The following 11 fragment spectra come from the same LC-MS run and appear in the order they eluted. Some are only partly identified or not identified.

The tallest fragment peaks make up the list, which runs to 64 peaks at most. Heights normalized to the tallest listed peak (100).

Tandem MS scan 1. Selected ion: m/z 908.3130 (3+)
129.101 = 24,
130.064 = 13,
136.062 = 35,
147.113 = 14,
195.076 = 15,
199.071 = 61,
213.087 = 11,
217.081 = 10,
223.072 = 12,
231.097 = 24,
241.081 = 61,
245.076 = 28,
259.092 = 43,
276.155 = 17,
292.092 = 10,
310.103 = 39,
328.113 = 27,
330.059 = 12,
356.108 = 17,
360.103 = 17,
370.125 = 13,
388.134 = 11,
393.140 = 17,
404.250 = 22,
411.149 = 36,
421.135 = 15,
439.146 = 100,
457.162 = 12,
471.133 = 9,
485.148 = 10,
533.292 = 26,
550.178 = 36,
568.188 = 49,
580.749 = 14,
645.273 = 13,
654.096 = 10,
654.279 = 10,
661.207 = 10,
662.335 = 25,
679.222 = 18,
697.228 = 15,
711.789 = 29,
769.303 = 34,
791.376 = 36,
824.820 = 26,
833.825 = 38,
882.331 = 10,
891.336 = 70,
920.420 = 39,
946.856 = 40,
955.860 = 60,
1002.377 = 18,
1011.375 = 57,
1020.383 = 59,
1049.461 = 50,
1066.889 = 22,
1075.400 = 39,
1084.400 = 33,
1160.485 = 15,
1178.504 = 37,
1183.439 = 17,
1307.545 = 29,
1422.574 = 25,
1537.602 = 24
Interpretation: EES[+79.9663]EEEEDEDDEEEEEEEKEK 0.99
Share of listed intensity explained: 61% | Bond coverage: 17 of 20 | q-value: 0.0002 | Precursor neutral mass: 2721.917 Da | Stretches of unproven order: S3-E5
Peak annotations: [(891.336, "y14^2"), (241.081, "b2-18"), (955.860, "y15^2"), (1020.383, "y16^2"), (1011.375, "y16-18^2"), (1049.461, "y8"), (259.092, "b2"), (946.856, "y15-18^2"), (920.420, "y7"), (833.825, "y13^2"), (1178.504, "y9"), (791.376, "y6"), (769.303, "y12^2"), (1307.545, "y10"), (711.789, "y11^2"), (245.076, "int ED"), (328.113, "b3-98"), (824.820, "y13-18^2"), (533.292, "y4"), (1422.574, "y11"), (662.335, "y5"), (231.097, "a2"), (1537.602, "y12"), (129.101, "y1-18"), (404.250, "y3"), (276.155, "y2"), (360.103, "int DED"), (1160.485, "y9-18"), (580.749, "y9-18^2"), (147.113, "y1"), (645.273, "y10-18^2"), (370.125, "int EEE-18"), (388.134, "int EEE"), (882.331, "y14-18^2"), (654.279, "y10^2"), (217.081, "int ED-28")]

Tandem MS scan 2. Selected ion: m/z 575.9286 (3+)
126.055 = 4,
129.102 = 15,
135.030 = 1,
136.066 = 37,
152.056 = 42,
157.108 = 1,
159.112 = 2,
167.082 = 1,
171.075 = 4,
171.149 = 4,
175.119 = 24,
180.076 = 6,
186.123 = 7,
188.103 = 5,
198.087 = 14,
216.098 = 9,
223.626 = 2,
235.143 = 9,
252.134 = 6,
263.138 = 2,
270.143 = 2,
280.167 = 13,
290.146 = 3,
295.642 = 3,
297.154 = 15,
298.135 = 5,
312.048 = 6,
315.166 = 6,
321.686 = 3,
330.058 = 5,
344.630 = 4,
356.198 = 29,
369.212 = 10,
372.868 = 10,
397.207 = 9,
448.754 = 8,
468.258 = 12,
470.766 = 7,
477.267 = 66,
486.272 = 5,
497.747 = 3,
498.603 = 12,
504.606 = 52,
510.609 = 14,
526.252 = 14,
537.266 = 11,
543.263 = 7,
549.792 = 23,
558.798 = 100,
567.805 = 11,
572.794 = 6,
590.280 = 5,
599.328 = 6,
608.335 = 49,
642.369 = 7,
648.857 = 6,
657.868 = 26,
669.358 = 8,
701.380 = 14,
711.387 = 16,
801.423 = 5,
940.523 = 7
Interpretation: QSVVYGGKS[+79.9663]T[+79.9663]IRDR 0.70; else QSVVY[+79.9663]GGKST[+79.9663]IRDR 0.25
Precursor neutral mass: 1724.764 Da
Peak annotations for the first candidate: [(175.119, "y1"), (297.154, "b3-18"), (526.252, "y9-98^2"), (198.087, "b2-18"), (280.167, "y4^2"), (397.207, "b4-17"), (216.098, "b2"), (642.369, "y5-98"), (543.263, "precursor-98^3"), (315.166, "b3"), (801.423, "b8-18"), (188.103, "a2"), (321.686, "y5-98^2"), (290.146, "y2"), (497.747, "y8-98^2"), (223.626, "y3^2"), (157.108, "y1-18")]

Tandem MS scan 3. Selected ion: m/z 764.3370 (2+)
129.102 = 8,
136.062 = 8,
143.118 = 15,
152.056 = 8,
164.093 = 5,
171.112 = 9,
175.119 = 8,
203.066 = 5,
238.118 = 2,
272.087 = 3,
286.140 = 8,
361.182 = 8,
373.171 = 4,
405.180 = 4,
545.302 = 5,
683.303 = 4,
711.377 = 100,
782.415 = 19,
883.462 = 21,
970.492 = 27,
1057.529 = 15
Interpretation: GLDSSSTAPS[+79.9663]ALGER 0.99
Share of listed intensity explained: 87% | Bond coverage: 7 of 14 | Precursor neutral mass: 1526.659 Da | Stretches of unproven order: G1-L2, S5-A8, P9-S10, A11-L12, G13-E14
Peak annotations: [(711.377, "y7-98"), (970.492, "y10-98"), (883.462, "y9-98"), (782.415, "y8-98"), (1057.529, "y11-98"), (143.118, "a2"), (171.112, "b2"), (361.182, "y3"), (175.119, "y1"), (286.140, "b3"), (203.066, "int DS"), (545.302, "y5"), (405.180, "y7^2"), (373.171, "b4")]

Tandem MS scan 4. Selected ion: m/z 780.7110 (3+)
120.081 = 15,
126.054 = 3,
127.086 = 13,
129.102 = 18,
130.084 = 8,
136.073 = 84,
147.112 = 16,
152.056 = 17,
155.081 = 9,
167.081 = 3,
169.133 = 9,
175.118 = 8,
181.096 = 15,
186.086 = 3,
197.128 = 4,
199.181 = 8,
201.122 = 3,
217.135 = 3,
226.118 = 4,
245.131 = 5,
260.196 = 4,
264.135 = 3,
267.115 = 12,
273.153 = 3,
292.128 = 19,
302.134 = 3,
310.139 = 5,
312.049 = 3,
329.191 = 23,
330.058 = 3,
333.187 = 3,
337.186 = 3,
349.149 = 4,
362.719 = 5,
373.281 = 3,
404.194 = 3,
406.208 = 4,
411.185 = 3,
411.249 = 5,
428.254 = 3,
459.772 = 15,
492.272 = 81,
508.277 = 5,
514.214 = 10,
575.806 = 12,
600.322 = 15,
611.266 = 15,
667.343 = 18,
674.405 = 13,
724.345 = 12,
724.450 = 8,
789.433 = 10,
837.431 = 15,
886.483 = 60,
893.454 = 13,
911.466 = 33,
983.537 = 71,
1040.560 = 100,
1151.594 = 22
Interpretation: GSKS[+79.9663]PDLLMYQGPPDTAEIIK 0.95
Share of listed intensity explained: 68% | Bond coverage: 9 of 20 | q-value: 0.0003 | Precursor neutral mass: 2339.111 Da | Stretches of unproven order: G1-K3, S4-Q11, T16-E18
Peak annotations: [(1040.560, "y10"), (492.272, "y9^2"), (983.537, "y9"), (886.483, "y8"), (911.466, "b9-98"), (329.191, "y6-17^2"), (1151.594, "y11-17"), (292.128, "int YQ"), (129.102, "y1-18"), (667.343, "b7-98"), (147.112, "y1"), (611.266, "int PPDTAE"), (127.086, "int GP-28"), (893.454, "y16-18^2"), (674.405, "y6"), (575.806, "y11-18^2"), (789.433, "y7"), (514.214, "int PDTAE"), (155.081, "int GP"), (130.084, "y1-17"), (245.131, "int LM"), (310.139, "int PPD"), (349.149, "int YQG"), (260.196, "y2"), (273.153, "b3"), (217.135, "int LM-28"), (411.185, "int PPDT"), (302.134, "int TAE"), (186.086, "int QG"), (373.281, "y3"), (264.135, "int YQ-28")]

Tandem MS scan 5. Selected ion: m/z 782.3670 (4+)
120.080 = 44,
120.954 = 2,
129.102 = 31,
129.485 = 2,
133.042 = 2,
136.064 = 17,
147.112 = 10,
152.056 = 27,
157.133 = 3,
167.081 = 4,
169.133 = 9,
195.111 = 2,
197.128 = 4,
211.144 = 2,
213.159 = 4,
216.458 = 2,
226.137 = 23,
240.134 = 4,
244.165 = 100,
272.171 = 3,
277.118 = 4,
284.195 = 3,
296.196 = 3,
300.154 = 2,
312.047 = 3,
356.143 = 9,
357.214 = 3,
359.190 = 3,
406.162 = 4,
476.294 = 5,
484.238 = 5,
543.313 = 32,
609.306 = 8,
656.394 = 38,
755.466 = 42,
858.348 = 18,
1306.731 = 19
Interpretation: KLDDDSDS[+79.9663]PSFFEEKPEEPVVLALDPK 0.70; else KLDDDS[+79.9663]DSPSFFEEKPEEPVVLALDPK 0.15
Precursor neutral mass: 3125.439 Da
Peak annotations for the first candidate: [(244.165, "y2"), (120.080, "Imm-F"), (755.466, "y7"), (656.394, "y6"), (543.313, "y5"), (129.102, "y1-18"), (1306.731, "y12"), (858.348, "b8-98"), (147.112, "y1"), (356.143, "int PEE"), (169.133, "int PV-28"), (476.294, "y9^2"), (484.238, "int EEKP"), (213.159, "int VL"), (406.162, "int FEE"), (277.118, "int FE"), (197.128, "int PV"), (284.195, "int VLA"), (296.196, "int PVV"), (357.214, "b3"), (359.190, "y3"), (300.154, "int ALD")]

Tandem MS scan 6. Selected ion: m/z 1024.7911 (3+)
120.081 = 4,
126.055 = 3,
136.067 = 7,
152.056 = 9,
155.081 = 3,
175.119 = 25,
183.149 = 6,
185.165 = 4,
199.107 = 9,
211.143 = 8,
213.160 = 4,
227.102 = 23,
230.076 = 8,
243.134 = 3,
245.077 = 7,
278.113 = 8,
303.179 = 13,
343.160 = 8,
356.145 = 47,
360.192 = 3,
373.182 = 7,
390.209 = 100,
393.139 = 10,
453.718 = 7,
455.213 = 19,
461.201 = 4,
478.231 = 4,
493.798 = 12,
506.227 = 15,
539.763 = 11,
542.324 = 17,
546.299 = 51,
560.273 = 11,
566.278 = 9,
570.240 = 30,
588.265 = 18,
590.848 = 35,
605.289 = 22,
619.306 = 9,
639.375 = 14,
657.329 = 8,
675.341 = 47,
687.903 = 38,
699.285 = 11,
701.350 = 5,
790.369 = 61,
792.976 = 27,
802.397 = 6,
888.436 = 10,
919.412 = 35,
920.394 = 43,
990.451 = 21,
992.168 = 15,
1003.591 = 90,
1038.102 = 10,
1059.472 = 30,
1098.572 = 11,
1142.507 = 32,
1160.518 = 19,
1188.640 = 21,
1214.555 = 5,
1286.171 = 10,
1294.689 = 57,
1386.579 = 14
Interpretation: VLDNYLTSPLPEEVDETS[+79.9663]AEDEGVSQR 0.85
Share of listed intensity explained: 57% | Bond coverage: 10 of 26 | Precursor neutral mass: 3071.351 Da | Stretches of unproven order: V1-L2, D3-Y5, L6-S18, G23-V24
Peak annotations: [(390.209, "y3"), (790.369, "y7"), (546.299, "y5"), (356.145, "int PEE"), (675.341, "y6"), (919.412, "y8"), (1059.472, "y10-98"), (570.240, "int PEEVD"), (175.119, "y1"), (227.102, "int PE"), (605.289, "b5"), (990.451, "y9"), (455.213, "int PEEV"), (1160.518, "y11-98"), (588.265, "b5-17"), (506.227, "int LDNY"), (303.179, "y2"), (1098.572, "b10-18"), (699.285, "int PEEVDE"), (393.139, "int DNY"), (566.278, "int PLPEE"), (199.107, "int PE-28"), (211.143, "int PL"), (657.329, "y6-18"), (278.113, "int NY"), (343.160, "int LDN"), (230.076, "int DN"), (373.182, "y3-17"), (245.077, "int DE"), (802.397, "b7-17"), (183.149, "int PL-28"), (701.350, "b6-17"), (213.160, "b2"), (185.165, "a2")]

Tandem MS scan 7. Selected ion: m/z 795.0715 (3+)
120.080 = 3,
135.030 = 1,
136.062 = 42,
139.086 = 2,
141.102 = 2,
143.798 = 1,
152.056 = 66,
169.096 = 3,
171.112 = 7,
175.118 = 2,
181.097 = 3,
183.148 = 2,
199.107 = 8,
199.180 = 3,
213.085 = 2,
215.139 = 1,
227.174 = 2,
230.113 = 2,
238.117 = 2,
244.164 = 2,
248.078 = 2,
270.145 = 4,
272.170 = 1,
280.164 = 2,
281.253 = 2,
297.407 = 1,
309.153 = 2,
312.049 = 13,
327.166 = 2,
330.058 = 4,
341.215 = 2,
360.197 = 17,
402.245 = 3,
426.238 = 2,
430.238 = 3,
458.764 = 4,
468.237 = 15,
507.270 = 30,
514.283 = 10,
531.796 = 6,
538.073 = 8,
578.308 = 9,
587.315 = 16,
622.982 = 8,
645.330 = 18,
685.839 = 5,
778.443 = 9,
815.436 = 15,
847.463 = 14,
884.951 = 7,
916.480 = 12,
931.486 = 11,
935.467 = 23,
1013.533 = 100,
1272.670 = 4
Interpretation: TPAPQGLLS[+79.9663]PTQVPTGLGLDGQR 0.95; else TPAPQGLLSPT[+79.9663]QVPTGLGLDGQR 0.05
Share of listed intensity explained: 48% | Bond coverage: 10 of 22 | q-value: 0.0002 | Precursor neutral mass: 2382.193 Da | Stretches of unproven order: T1-P2, P4-L8, S9-V13, G16-L17, G18-L19, G21-Q22
Peak annotations for the first candidate: [(1013.533, "y10"), (507.270, "y10^2"), (645.330, "y6"), (360.197, "y3"), (815.436, "y8"), (847.463, "b9-98"), (916.480, "y9"), (778.443, "b8"), (199.107, "b2"), (171.112, "a2"), (270.145, "b3"), (199.180, "int LL-28"), (169.096, "int PA"), (181.097, "b2-18"), (175.118, "y1"), (327.166, "int PTQ"), (227.174, "int LL"), (230.113, "int TQ"), (309.153, "int PTQ-18"), (341.215, "int GLGL"), (141.102, "int PA-28"), (238.117, "y4^2")]

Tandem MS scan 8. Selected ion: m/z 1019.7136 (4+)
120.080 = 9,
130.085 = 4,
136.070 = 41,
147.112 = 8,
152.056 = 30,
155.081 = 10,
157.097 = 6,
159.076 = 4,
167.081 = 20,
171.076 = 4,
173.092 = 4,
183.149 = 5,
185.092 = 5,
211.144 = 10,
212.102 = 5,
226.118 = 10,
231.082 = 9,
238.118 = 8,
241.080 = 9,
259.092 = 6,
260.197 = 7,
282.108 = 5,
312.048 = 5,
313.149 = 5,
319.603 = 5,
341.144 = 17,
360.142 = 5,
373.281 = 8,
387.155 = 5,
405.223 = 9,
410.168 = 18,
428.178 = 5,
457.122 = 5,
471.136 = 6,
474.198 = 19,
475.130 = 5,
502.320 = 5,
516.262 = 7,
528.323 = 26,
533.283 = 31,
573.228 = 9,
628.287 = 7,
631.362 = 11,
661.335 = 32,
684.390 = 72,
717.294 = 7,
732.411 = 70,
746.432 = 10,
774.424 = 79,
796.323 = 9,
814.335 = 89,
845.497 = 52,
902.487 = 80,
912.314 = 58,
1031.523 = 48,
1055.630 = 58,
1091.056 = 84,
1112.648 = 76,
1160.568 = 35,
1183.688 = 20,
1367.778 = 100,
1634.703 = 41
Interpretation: RTFQQIQEEEDDDYPGSYS[+79.9663]PQDPSAGPLLTEELIK 0.75; else RTFQQIQEEEDDDYPGS[+79.9663]YSPQDPSAGPLLTEELIK 0.20
Precursor neutral mass: 4074.825 Da
Peak annotations for the first candidate: [(1367.778, "y13"), (1091.056, "y21-98^2"), (902.487, "b7"), (774.424, "b6"), (1112.648, "y10"), (684.390, "y13^2"), (732.411, "y6"), (1055.630, "y9"), (845.497, "y7"), (1031.523, "b8"), (1634.703, "b13"), (1160.568, "b9"), (661.335, "b5"), (533.283, "b4"), (528.323, "y9^2"), (167.081, "int PS-18"), (1183.688, "y11"), (341.144, "int PQD"), (631.362, "y5"), (211.144, "int PL"), (746.432, "a6"), (226.118, "int PQ"), (155.081, "int PG"), (120.080, "Imm-F"), (241.080, "int EE-18"), (405.223, "b3"), (147.112, "y1"), (373.281, "y3"), (516.262, "b8^2"), (260.197, "y2"), (259.092, "int EE"), (157.097, "int PS-28"), (502.320, "y4"), (313.149, "int PSAG"), (428.178, "int QDPS"), (475.130, "int EDDD"), (183.149, "int PL-28"), (185.092, "int PS"), (360.142, "int TEE"), (130.085, "y1-17"), (159.076, "int SA")]

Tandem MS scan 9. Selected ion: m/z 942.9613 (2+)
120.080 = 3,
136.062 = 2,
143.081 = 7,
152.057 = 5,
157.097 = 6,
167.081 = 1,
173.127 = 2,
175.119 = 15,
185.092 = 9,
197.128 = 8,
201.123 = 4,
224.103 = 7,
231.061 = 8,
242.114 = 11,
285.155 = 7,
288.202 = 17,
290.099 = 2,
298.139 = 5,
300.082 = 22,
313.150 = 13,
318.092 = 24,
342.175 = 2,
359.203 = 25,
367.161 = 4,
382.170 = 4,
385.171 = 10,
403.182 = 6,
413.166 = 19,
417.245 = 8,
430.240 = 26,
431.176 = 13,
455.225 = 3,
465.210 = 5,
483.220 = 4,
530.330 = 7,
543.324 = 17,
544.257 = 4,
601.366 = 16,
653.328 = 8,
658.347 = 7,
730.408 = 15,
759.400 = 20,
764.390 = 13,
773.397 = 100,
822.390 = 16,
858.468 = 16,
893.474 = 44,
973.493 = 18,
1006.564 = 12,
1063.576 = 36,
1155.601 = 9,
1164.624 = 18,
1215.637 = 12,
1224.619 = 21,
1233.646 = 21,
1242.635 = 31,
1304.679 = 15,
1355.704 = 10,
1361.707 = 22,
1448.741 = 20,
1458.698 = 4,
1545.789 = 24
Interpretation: AAVPSGAS[+79.9663]TGIYEALELR 0.99
Share of listed intensity explained: 54% | Bond coverage: 12 of 17 | Precursor neutral mass: 1883.908 Da | Stretches of unproven order: P4-S8
Peak annotations: [(773.397, "y15-98^2"), (893.474, "y7"), (1063.576, "y9"), (1545.789, "y15-98"), (1361.707, "y13-98"), (1233.646, "y11-98"), (1448.741, "y14-98"), (1164.624, "y10"), (288.202, "y2"), (822.390, "y15^2"), (601.366, "y5"), (730.408, "y6"), (1304.679, "y12-98"), (175.119, "y1"), (313.150, "int PSGA"), (1006.564, "y8"), (242.114, "int PSG"), (185.092, "int PS"), (197.128, "int VP"), (417.245, "y3"), (224.103, "int PSG-18"), (530.330, "y4"), (143.081, "b2"), (157.097, "int PS-28"), (167.081, "int PS-18")]

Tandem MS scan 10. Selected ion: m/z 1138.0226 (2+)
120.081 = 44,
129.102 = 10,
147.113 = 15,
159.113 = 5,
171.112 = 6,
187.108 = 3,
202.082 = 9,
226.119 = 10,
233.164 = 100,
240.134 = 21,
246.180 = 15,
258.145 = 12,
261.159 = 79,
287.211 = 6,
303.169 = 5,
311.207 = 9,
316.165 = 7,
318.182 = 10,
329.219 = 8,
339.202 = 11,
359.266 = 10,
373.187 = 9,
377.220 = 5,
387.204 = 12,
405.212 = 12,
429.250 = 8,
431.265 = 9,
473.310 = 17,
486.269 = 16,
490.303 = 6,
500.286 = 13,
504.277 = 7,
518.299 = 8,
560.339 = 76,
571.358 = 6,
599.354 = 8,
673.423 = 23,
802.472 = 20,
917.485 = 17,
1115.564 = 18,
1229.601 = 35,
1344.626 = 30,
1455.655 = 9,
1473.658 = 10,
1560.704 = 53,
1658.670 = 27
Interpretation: FIIGSVSEDNS[+79.9663]EDEISNLVK 0.99
Share of listed intensity explained: 82% | Bond coverage: 12 of 19 | Precursor neutral mass: 2274.031 Da | Stretches of unproven order: F1-I2, I3-G4, S7-E12
Peak annotations: [(233.164, "a2"), (261.159, "b2"), (560.339, "y5"), (1560.704, "y14-98"), (120.081, "Imm-F"), (1229.601, "y11-98"), (1344.626, "y12-98"), (1658.670, "y14"), (673.423, "y6"), (240.134, "int IGS-18"), (802.472, "y7"), (1115.564, "y10-98"), (917.485, "y8"), (473.310, "y4"), (246.180, "y2"), (147.113, "y1"), (500.286, "b5-18"), (258.145, "int IGS"), (129.102, "y1-18"), (1473.658, "y13-98"), (359.266, "y3"), (431.265, "b4"), (202.082, "int SN"), (518.299, "b5"), (599.354, "b6-18"), (171.112, "int IG"), (490.303, "a5"), (159.113, "int SV-28"), (187.108, "int SV")]

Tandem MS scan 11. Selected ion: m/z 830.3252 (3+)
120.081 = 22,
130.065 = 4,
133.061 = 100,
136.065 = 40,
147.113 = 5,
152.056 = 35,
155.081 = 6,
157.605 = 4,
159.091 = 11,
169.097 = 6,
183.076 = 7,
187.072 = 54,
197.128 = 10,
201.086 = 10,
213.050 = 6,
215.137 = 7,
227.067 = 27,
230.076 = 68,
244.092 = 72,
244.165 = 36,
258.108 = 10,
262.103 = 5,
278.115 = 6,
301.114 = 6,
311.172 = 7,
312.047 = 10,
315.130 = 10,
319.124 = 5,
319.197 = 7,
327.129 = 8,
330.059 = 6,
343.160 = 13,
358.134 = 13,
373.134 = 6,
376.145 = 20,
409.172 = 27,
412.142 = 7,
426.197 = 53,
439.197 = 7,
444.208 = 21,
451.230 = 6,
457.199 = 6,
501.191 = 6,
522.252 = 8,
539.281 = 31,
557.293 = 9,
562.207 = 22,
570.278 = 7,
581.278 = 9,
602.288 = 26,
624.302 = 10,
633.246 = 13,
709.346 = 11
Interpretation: DNLTLWTS[+79.9663]DTQGDEAEAGEGGEN 0.40; else DNLTLWT[+79.9663]SDTQGDEAEAGEGGEN 0.25; else DNLTLWTSDT[+79.9663]QGDEAEAGEGGEN 0.25
Precursor neutral mass: 2487.954 Da
Peak annotations for the first candidate: [(133.061, "y1"), (244.092, "y2-18"), (230.076, "b2"), (187.072, "int GE"), (426.197, "b4-18"), (539.281, "b5-18"), (562.207, "y6"), (444.208, "b4"), (376.145, "y4"), (633.246, "y7"), (358.134, "y4-18"), (343.160, "b3"), (159.091, "Imm-W"), (197.128, "int LT-18"), (258.108, "int EAG"), (201.086, "int EA"), (315.130, "int AGEG"), (557.293, "b5"), (183.076, "int EA-18"), (215.137, "int LT"), (213.050, "b2-17"), (373.134, "int GDEA"), (301.114, "y3-18"), (262.103, "y2"), (319.124, "y3")]

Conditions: organism=Homo sapiens. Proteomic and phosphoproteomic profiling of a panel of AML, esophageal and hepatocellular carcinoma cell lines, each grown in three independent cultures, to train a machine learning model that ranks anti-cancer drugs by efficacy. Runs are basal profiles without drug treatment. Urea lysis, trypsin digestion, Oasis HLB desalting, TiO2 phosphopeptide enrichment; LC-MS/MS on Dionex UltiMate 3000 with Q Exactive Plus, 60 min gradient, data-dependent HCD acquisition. Sample details: material: cancer cell line. Enzyme: trypsin. The measurements were made on Q Exactive Plus.